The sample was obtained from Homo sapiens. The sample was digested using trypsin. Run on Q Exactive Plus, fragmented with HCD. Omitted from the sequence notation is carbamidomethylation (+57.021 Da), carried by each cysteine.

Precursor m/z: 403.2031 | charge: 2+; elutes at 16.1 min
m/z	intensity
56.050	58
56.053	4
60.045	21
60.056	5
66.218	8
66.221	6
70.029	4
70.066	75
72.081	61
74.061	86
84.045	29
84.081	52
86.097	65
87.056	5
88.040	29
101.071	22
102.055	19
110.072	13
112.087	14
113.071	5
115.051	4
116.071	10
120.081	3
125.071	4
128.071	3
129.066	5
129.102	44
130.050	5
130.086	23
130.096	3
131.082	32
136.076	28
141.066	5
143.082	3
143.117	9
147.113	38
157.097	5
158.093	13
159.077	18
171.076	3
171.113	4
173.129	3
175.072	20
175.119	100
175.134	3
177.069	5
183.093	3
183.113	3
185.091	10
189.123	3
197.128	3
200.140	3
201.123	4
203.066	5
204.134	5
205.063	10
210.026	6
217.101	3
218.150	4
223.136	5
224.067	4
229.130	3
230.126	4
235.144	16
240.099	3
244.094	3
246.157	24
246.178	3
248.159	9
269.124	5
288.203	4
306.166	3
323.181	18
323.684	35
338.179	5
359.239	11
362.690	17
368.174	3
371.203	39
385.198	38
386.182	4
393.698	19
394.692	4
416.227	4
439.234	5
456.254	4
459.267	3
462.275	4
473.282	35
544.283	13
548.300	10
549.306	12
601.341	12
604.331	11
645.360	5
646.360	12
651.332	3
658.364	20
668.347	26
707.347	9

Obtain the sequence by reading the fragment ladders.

Since the precursor at m/z 403.2031 has charge 2+, its neutral mass is 804.392 Da.

With water plus a proton (19.018) as the starting point, the y ladder from the C-terminus reads:
y1 175.119: +156.101 = R
y2 246.157: +71.038 = A
y3 359.239: +113.082 = L/I
y4 473.282: +114.043 = N
y5 601.341: +128.059 = Q
y6 658.364: +57.023 = G
Gap from the last y ion to MH+: 147.03 = M(+15.99)

M(ox)GQNLAR matches; calculated mass 804.391 Da. The ladders do not distinguish L from I.

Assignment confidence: firm
Assigned peaks: 84.045 (imm Q-NH3); 86.097 (imm L/I); 87.056 (imm N); 101.071 (imm Q); 112.087 (imm R-NH3); 141.066 (b2-CH4SO); 158.093 (y1-NH3); 175.119 (y1); 177.069 (a2); 205.063 (b2); 229.130 (y2-NH3); 246.157 (y2); 269.124 (b3-CH4SO); 359.239 (y3); 371.203 (p-CH4SO++); 394.692 (p-NH3++); 456.254 (y4-NH3); 473.282 (y4); 601.341 (y5); 658.364 (y6)